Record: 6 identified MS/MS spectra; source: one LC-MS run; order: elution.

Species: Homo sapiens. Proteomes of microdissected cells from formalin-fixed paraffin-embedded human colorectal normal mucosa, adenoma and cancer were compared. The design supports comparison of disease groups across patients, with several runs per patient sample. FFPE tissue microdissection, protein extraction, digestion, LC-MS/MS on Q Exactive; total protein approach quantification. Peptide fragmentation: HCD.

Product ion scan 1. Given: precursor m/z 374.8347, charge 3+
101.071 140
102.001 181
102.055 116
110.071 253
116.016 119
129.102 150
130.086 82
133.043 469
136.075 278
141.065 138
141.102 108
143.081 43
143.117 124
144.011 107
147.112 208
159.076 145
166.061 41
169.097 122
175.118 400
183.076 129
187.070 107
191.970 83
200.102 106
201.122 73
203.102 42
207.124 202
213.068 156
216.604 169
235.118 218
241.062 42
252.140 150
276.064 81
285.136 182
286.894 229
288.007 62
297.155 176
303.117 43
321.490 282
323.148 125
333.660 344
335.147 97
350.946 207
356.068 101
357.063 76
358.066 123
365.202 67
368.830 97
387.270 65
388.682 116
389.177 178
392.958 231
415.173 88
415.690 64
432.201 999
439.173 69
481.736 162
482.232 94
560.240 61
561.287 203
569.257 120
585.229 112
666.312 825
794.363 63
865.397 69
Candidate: C[Carbamidomethyl]PAQPHPC[Carbamidomethyl]R
Match probability: 99%
Chemical formula: C45H71N17O13S2
Bonds covered: 8 of 8
Annotated peaks:
  101.071 immonium Q
  110.071 immonium H
  133.043 a1
  141.102 int PA-CO
  169.097 int PA
  175.118 y1
  200.102 int AQ
  207.124 int PH-CO
  216.604 y3²⁺
  235.118 int PH
  285.136 y4²⁺
  297.155 int PAQ
  321.490 y8³⁺
  333.660 y5²⁺
  335.147 y2
  368.830 precursor-H2O³⁺
  389.177 y6-NH3²⁺
  415.173 y3-NH3
  432.201 y3
  439.173 b4-H2O
  481.736 y8²⁺
  569.257 y4
  666.312 y5
  794.363 y6
  865.397 y7

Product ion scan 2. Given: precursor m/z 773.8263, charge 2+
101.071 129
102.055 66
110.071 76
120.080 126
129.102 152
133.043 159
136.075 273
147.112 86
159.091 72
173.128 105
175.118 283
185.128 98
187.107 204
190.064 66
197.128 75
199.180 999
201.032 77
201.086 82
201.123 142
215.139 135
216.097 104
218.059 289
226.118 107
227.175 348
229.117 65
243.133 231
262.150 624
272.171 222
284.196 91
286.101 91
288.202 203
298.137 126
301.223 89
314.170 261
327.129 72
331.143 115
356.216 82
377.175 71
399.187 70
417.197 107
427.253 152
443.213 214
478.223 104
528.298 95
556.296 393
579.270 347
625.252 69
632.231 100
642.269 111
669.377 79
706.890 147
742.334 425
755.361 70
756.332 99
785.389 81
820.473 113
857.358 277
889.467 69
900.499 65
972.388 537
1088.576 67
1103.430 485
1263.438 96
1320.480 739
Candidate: LLGC[Carbamidomethyl]MDDYTTDSR
Match probability: 99%
Chemical formula: C62H99N17O25S2
Bonds covered: 11 of 12
Annotated peaks:
  133.043 immonium C(cam)
  136.075 immonium Y
  175.118 y1
  190.064 int GC[Carbamidomethyl]-CO
  199.180 a2
  218.059 int GC[Carbamidomethyl]
  227.175 b2
  262.150 y2
  284.196 b3
  331.143 int LGC[Carbamidomethyl]
  377.175 y3
  478.223 y4
  579.270 y5
  632.231 y10²⁺
  742.334 y6
  857.358 y7
  972.388 y8
  1103.430 y9
  1320.480 y11

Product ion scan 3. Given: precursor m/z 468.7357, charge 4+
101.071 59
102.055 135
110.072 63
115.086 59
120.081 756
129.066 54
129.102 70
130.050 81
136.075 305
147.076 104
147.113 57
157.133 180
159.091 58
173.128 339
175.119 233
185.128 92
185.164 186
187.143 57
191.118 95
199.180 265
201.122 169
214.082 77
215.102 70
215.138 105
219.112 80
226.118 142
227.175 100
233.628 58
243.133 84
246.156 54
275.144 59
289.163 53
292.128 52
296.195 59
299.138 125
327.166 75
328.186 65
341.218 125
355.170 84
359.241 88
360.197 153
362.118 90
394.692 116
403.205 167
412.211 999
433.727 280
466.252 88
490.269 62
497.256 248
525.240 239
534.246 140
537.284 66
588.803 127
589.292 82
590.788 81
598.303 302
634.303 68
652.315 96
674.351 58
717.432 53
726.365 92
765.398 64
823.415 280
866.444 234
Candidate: LLSSGFSLEDPQTHANR
Match probability: 99%
Chemical formula: C80H126N24O28
Bonds covered: 11 of 16
Annotated peaks:
  101.071 immonium Q
  102.055 immonium E
  110.072 immonium H
  120.081 immonium F
  173.128 int LS-CO
  175.119 y1
  199.180 a2
  201.122 int LS
  215.138 int LE-CO
  226.118 int PQ
  227.175 b2
  243.133 int LE
  275.144 y7³⁺
  289.163 y2
  292.128 int SGF
  296.195 b3-H2O
  327.166 int PQT
  355.170 y6-NH3²⁺
  360.197 y3
  403.205 y7-H2O²⁺
  412.211 y7²⁺
  497.256 y4
  525.240 y9-H2O²⁺
  534.246 y9²⁺
  590.788 y10²⁺
  598.303 y5
  634.303 y11²⁺
  674.351 b7-H2O
  726.365 y6
  823.415 y7

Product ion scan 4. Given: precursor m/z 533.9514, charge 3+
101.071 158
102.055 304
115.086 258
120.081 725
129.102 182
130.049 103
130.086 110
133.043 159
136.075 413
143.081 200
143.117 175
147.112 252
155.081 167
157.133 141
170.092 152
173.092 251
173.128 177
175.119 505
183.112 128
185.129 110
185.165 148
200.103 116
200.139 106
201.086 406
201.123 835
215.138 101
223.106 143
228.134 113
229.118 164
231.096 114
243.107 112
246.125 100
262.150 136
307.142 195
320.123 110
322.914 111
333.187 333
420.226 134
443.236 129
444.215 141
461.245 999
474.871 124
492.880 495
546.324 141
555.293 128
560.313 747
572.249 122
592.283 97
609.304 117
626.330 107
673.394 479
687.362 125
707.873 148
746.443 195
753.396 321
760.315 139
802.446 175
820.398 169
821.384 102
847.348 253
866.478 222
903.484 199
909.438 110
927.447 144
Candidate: AAGLNQAATELVQASR
Match probability: 99%
Chemical formula: C66H114N22O24
Bonds covered: 12 of 15
Annotated peaks:
  101.071 immonium Q
  102.055 immonium E
  115.086 a2
  143.081 b2
  175.119 y1
  200.103 b3
  262.150 y2
  333.187 y3
  443.236 y4-H2O
  444.215 y4-NH3
  461.245 y4
  555.293 b6
  560.313 y5
  609.304 b7-NH3
  626.330 b7
  673.394 y6
  802.446 y7
  903.484 y8
  909.438 b10-H2O
  927.447 b10

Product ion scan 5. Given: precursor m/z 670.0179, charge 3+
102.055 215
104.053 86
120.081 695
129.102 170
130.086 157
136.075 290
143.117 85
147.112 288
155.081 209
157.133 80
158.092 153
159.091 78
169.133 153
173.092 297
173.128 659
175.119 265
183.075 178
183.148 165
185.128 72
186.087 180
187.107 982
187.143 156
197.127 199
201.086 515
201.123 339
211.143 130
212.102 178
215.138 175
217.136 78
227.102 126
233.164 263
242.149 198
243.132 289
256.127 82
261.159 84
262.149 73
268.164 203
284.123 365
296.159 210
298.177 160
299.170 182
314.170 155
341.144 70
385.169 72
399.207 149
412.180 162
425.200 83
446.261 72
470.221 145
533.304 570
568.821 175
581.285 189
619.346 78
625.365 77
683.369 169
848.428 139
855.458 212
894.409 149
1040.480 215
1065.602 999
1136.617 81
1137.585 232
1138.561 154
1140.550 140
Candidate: EAIEAEGATAPLTELLHSR
Match probability: 99%
Chemical formula: C86H142N24O31
Bonds covered: 12 of 18
Annotated peaks:
  102.055 a1
  158.092 y1-NH3
  173.092 a2
  175.119 y1
  183.075 b2-H2O
  201.086 b2
  262.149 y2
  296.159 b3-H2O
  314.170 b3
  399.207 y3
  425.200 b4-H2O
  533.304 y9²⁺
  568.821 y10²⁺
  619.346 y11²⁺
  625.365 y5
  683.369 y13²⁺
  855.458 y7
  1040.480 b11
  1065.602 y9

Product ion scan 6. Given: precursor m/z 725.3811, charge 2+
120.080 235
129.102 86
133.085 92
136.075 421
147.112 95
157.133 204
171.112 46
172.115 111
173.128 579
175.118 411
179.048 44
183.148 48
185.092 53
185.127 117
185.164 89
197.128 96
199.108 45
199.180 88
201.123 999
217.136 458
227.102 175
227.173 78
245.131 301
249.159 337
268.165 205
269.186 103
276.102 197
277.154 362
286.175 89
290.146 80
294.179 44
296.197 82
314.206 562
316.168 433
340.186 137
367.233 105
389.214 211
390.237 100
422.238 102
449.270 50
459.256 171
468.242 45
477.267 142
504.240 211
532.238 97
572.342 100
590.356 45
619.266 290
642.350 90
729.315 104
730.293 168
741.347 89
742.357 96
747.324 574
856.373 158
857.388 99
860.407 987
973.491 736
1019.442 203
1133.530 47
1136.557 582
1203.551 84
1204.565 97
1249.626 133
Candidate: SLLYLLQDDVDR
Match probability: 99%
Chemical formula: C64H104N16O22
Bonds covered: 10 of 11
Annotated peaks:
  136.075 immonium Y
  173.128 a2
  175.118 y1
  199.180 int LL-CO
  201.123 b2
  227.173 int LL
  249.159 int LY-CO
  277.154 int LY
  290.146 y2
  296.197 b3-H2O
  314.206 b3
  389.214 y3
  390.237 int LLY
  459.256 b4-H2O
  477.267 b4
  504.240 y4
  572.342 b5-H2O
  590.356 b5
  619.266 y5
  729.315 y6-H2O
  730.293 y6-NH3
  747.324 y6
  860.407 y7
  973.491 y8
  1136.557 y9